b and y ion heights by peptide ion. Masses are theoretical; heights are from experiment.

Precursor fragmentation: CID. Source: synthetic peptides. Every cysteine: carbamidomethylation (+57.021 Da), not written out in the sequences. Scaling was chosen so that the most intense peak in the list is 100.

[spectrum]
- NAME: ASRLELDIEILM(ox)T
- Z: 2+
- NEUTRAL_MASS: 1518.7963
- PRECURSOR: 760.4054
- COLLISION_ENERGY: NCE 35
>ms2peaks
m/z 267.101 (I=19) = y2
m/z 315.178 (I=3) = b3
m/z 380.185 (I=31) = y3
m/z 393.211 (I=2) = b7^2
m/z 428.262 (I=9) = b4
m/z 493.269 (I=16) = y4
m/z 514.275 (I=13) = b9^2
m/z 557.304 (I=22) = b5
m/z 570.817 (I=28) = b10^2
m/z 622.312 (I=50) = y5
m/z 627.359 (I=37) = b11^2
m/z 670.388 (I=43) = b6
m/z 681.371 (I=19) = y11^2
m/z 700.876 (I=93) = b12^2
m/z 735.396 (I=16) = y6
m/z 785.415 (I=21) = b7
m/z 850.423 (I=24) = y7
m/z 898.499 (I=70) = b8
m/z 963.507 (I=11) = y8
m/z 1027.542 (I=58) = b9
m/z 1092.549 (I=4) = y9
m/z 1140.626 (I=100) = b10
m/z 1205.633 (I=3) = y10
m/z 1253.710 (I=73) = b11
m/z 1361.734 (I=1) = y11
m/z 1400.745 (I=1) = b12

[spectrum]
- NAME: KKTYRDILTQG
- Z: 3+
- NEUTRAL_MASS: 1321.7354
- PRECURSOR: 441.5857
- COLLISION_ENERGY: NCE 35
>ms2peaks
m/z 129.102 (I=1) = b2^2
m/z 204.098 (I=7) = y2
m/z 257.197 (I=1) = b2
m/z 261.158 (I=1) = b4^2
m/z 305.146 (I=6) = y3
m/z 339.208 (I=1) = b5^2
m/z 396.722 (I=6) = b6^2
m/z 401.725 (I=13) = y7^2
m/z 418.230 (I=3) = y4
m/z 453.264 (I=10) = b7^2
m/z 483.256 (I=1) = y8^2
m/z 509.806 (I=67) = b8^2
m/z 531.314 (I=3) = y5
m/z 533.780 (I=1) = y9^2
m/z 560.330 (I=100) = b9^2
m/z 597.828 (I=3) = y10^2
m/z 624.359 (I=43) = b10^2
m/z 646.341 (I=1) = y6
m/z 677.409 (I=1) = b5
m/z 792.436 (I=1) = b6
m/z 802.442 (I=1) = y7
m/z 905.520 (I=1) = b7
m/z 1018.604 (I=1) = b8
m/z 1119.652 (I=1) = b9

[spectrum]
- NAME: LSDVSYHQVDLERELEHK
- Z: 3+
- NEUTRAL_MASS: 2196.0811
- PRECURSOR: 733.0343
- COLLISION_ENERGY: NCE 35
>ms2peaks
m/z 207.111 (I=1) = y3^2
m/z 284.172 (I=8) = y2
m/z 316.150 (I=8) = b3
m/z 328.174 (I=1) = y5^2
m/z 406.225 (I=2) = y6^2
m/z 413.214 (I=2) = y3
m/z 415.219 (I=4) = b4
m/z 465.719 (I=1) = b8^2
m/z 502.251 (I=3) = b5
m/z 515.254 (I=1) = b9^2
m/z 526.298 (I=4) = y4
m/z 527.288 (I=27) = y8^2
m/z 584.801 (I=4) = y9^2
m/z 629.309 (I=4) = b11^2
m/z 634.336 (I=5) = y10^2
m/z 655.341 (I=8) = y5
m/z 665.314 (I=3) = b6
m/z 693.830 (I=4) = b12^2
m/z 698.365 (I=17) = y11^2
m/z 766.894 (I=38) = y12^2
m/z 771.881 (I=3) = b13^2
m/z 802.373 (I=5) = b7
m/z 811.442 (I=2) = y6
m/z 836.402 (I=8) = b14^2
m/z 848.426 (I=31) = y13^2
m/z 891.942 (I=100) = y14^2
m/z 892.944 (I=14) = b15^2
m/z 930.432 (I=2) = b8
m/z 940.485 (I=1) = y7
m/z 941.476 (I=25) = y15^2
m/z 957.466 (I=71) = b16^2
m/z 998.990 (I=50) = y16^2
m/z 1025.995 (I=48) = b17^2
m/z 1029.500 (I=4) = b9
m/z 1042.506 (I=30) = y17^2
m/z 1053.569 (I=2) = y8
m/z 1144.527 (I=16) = b10
m/z 1168.596 (I=1) = y9
m/z 1257.611 (I=1) = b11
m/z 1267.664 (I=1) = y10
m/z 1386.654 (I=1) = b12
m/z 1395.723 (I=1) = y11
m/z 1542.755 (I=1) = b13
m/z 1913.924 (I=1) = b16

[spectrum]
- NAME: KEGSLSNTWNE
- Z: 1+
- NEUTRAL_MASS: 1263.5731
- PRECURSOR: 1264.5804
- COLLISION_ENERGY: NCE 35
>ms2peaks
m/z 402.198 (I=1) = b4
m/z 448.183 (I=3) = y3
m/z 515.282 (I=12) = b5
m/z 549.230 (I=3) = y4
m/z 602.314 (I=15) = b6
m/z 663.273 (I=6) = y5
m/z 716.357 (I=31) = b7
m/z 750.305 (I=6) = y6
m/z 817.405 (I=37) = b8
m/z 863.389 (I=6) = y7
m/z 950.421 (I=12) = y8
m/z 1003.484 (I=94) = b9
m/z 1007.443 (I=17) = y9
m/z 1117.527 (I=100) = b10
m/z 1136.485 (I=19) = y10

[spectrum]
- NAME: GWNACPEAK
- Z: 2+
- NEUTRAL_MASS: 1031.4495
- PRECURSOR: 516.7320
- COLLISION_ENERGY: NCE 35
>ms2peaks
m/z 147.113 (I=1) = y1
m/z 218.150 (I=3) = y2
m/z 222.626 (I=1) = y4^2
m/z 244.108 (I=39) = b2
m/z 338.160 (I=1) = y6^2
m/z 347.193 (I=1) = y3
m/z 358.151 (I=13) = b3
m/z 395.182 (I=10) = y7^2
m/z 429.188 (I=21) = b4
m/z 444.245 (I=31) = y4
m/z 488.221 (I=2) = y8^2
m/z 589.219 (I=20) = b5
m/z 604.276 (I=40) = y5
m/z 675.313 (I=47) = y6
m/z 686.271 (I=1) = b6
m/z 789.356 (I=100) = y7
m/z 815.314 (I=4) = b7
m/z 886.351 (I=11) = b8
m/z 975.435 (I=1) = y8

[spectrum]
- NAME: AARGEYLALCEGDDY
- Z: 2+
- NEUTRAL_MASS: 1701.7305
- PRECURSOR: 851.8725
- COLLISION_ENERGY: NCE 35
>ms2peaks
m/z 297.108 (I=2) = y2
m/z 299.183 (I=1) = b3
m/z 356.204 (I=1) = b4
m/z 381.201 (I=1) = b7^2
m/z 412.135 (I=1) = y3
m/z 416.719 (I=1) = b8^2
m/z 469.157 (I=4) = y4
m/z 473.261 (I=1) = b9^2
m/z 485.247 (I=7) = b5
m/z 553.277 (I=1) = b10^2
m/z 598.199 (I=13) = y5
m/z 617.798 (I=2) = b11^2
m/z 646.309 (I=3) = b12^2
m/z 648.310 (I=15) = b6
m/z 703.822 (I=10) = b13^2
m/z 758.230 (I=61) = y6
m/z 761.336 (I=81) = b14^2
m/z 761.394 (I=81) = b7
m/z 780.835 (I=1) = y13^2
m/z 816.354 (I=1) = y14^2
m/z 832.431 (I=35) = b8
m/z 871.314 (I=32) = y7
m/z 942.351 (I=27) = y8
m/z 945.515 (I=100) = b9
m/z 1055.435 (I=11) = y9
m/z 1105.546 (I=29) = b10
m/z 1218.498 (I=6) = y10
m/z 1234.589 (I=20) = b11
m/z 1291.610 (I=3) = b12
m/z 1347.541 (I=1) = y11
m/z 1404.562 (I=2) = y12
m/z 1406.637 (I=4) = b13
m/z 1521.664 (I=1) = b14
m/z 1560.663 (I=1) = y13

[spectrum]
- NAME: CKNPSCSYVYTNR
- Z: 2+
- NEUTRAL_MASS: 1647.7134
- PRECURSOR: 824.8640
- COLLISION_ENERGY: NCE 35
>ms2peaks
m/z 289.133 (I=9) = b2
m/z 289.162 (I=9) = y2
m/z 374.149 (I=2) = b6^2
m/z 390.210 (I=7) = y3
m/z 403.176 (I=24) = b3
m/z 408.206 (I=1) = y6^2
m/z 499.197 (I=1) = b8^2
m/z 500.229 (I=2) = b4
m/z 553.273 (I=24) = y4
m/z 575.253 (I=1) = y9^2
m/z 587.261 (I=2) = b5
m/z 623.780 (I=7) = y10^2
m/z 630.263 (I=5) = b10^2
m/z 652.341 (I=14) = y5
m/z 680.787 (I=5) = b11^2
m/z 680.801 (I=5) = y11^2
m/z 744.849 (I=10) = y12^2
m/z 747.291 (I=4) = b6
m/z 834.323 (I=1) = b7
m/z 902.437 (I=12) = y7
m/z 997.387 (I=4) = b8
m/z 1062.467 (I=6) = y8
m/z 1096.455 (I=9) = b9
m/z 1149.499 (I=7) = y9
m/z 1246.552 (I=100) = y10
m/z 1259.518 (I=5) = b10
m/z 1360.566 (I=39) = b11
m/z 1360.595 (I=39) = y11
m/z 1474.609 (I=3) = b12

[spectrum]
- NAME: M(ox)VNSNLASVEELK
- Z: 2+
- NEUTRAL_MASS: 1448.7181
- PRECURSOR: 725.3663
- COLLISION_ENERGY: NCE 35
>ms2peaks
m/z 247.111 (I=12) = b2
m/z 260.197 (I=9) = y2
m/z 361.154 (I=12) = b3
m/z 388.213 (I=4) = y7^2
m/z 389.239 (I=11) = y3
m/z 448.186 (I=11) = b4
m/z 501.777 (I=6) = y9^2
m/z 518.282 (I=49) = y4
m/z 545.293 (I=7) = y10^2
m/z 562.229 (I=28) = b5
m/z 602.314 (I=9) = y11^2
m/z 617.350 (I=29) = y5
m/z 675.313 (I=45) = b6
m/z 704.383 (I=100) = y6
m/z 746.350 (I=21) = b7
m/z 775.420 (I=76) = y7
m/z 833.382 (I=13) = b8
m/z 888.504 (I=33) = y8
m/z 932.451 (I=22) = b9
m/z 1002.547 (I=26) = y9
m/z 1061.493 (I=14) = b10
m/z 1089.579 (I=35) = y10
m/z 1190.536 (I=14) = b11
m/z 1203.622 (I=88) = y11
m/z 1302.690 (I=3) = y12
m/z 1303.620 (I=12) = b12

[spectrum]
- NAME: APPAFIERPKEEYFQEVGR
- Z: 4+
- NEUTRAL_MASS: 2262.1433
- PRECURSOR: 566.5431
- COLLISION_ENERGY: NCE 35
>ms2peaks
m/z 166.108 (I=1) = y3^2
m/z 169.097 (I=33) = b2
m/z 175.119 (I=4) = y1
m/z 232.140 (I=15) = y2
m/z 266.150 (I=7) = b3
m/z 294.659 (I=7) = y5^2
m/z 331.209 (I=41) = y3
m/z 337.187 (I=7) = b4
m/z 441.745 (I=19) = b8^2
m/z 455.910 (I=2) = b12^3
m/z 460.251 (I=100) = y4
m/z 461.230 (I=26) = y11^3
m/z 484.255 (I=10) = b5
m/z 490.272 (I=3) = b9^2
m/z 510.265 (I=26) = b13^3
m/z 513.263 (I=8) = y12^3
m/z 514.246 (I=8) = y8^2
m/z 554.319 (I=41) = b10^2
m/z 556.278 (I=5) = y13^3
m/z 559.287 (I=17) = b14^3
m/z 578.767 (I=9) = y9^2
m/z 588.310 (I=54) = y5
m/z 593.972 (I=12) = y14^3
m/z 597.340 (I=6) = b6
m/z 642.995 (I=37) = y15^3
m/z 666.674 (I=52) = y16^3
m/z 678.011 (I=26) = b17^3
m/z 683.362 (I=14) = b12^2
m/z 691.341 (I=13) = y11^2
m/z 697.018 (I=7) = b18^3
m/z 699.025 (I=39) = y17^3
m/z 726.382 (I=10) = b7
m/z 735.378 (I=25) = y6
m/z 769.392 (I=10) = y12^2
m/z 833.913 (I=8) = y13^2
m/z 898.442 (I=2) = y7
m/z 966.978 (I=7) = b16^2
m/z 979.536 (I=1) = b9
m/z 1027.484 (I=1) = y8
m/z 1048.034 (I=1) = y17^2